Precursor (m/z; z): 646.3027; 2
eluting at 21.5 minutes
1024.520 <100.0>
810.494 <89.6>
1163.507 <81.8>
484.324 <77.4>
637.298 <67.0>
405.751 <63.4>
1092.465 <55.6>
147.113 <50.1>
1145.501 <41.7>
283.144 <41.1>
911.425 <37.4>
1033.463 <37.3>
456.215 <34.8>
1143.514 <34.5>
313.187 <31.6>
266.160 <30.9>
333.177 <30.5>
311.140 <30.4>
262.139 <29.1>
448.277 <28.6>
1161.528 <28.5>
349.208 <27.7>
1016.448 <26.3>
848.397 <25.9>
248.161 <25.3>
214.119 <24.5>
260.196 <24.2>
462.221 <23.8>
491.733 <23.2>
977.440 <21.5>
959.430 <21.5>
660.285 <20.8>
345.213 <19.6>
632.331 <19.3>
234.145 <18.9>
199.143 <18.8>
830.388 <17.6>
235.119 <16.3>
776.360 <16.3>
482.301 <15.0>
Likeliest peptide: KADETDAVEADK
Assignment confidence: 0.99
Molecular formula: C52H86N14O24
Calculated monoisotopic mass: 1290.5939 Da
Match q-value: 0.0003
Measured neutral mass: 1290.591 Da
Order taken from the database: T5-D6, A7-V8
Assignments:
1024.520 <100.0> ?
810.494 <89.6> ?
1163.507 <81.8> y11+
484.324 <77.4> ?
637.298 <67.0> parent-H2O++
405.751 <63.4> ?
1092.465 <55.6> y10+
147.113 <50.1> y1+
1145.501 <41.7> b11+
283.144 <41.1> ?
911.425 <37.4> ?
1033.463 <37.3> ?
456.215 <34.8> ?
1143.514 <34.5> ?
313.187 <31.6> ?
266.160 <30.9> ?
333.177 <30.5> y3+
311.140 <30.4> ?
262.139 <29.1> y2+
448.277 <28.6> ?
1161.528 <28.5> ?
349.208 <27.7> ?
1016.448 <26.3> ?
848.397 <25.9> y8+
248.161 <25.3> ?
214.119 <24.5> ?
260.196 <24.2> ?
462.221 <23.8> y4+
491.733 <23.2> ?
977.440 <21.5> y9+
959.430 <21.5> b9+
660.285 <20.8> b6+
345.213 <19.6> ?
632.331 <19.3> y6+
234.145 <18.9> ?
199.143 <18.8> ?
830.388 <17.6> b8+
235.119 <16.3> ?
776.360 <16.3> ?
482.301 <15.0> ?

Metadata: Sample organism: Arabidopsis thaliana. Digestion of the proteins employed trypsin.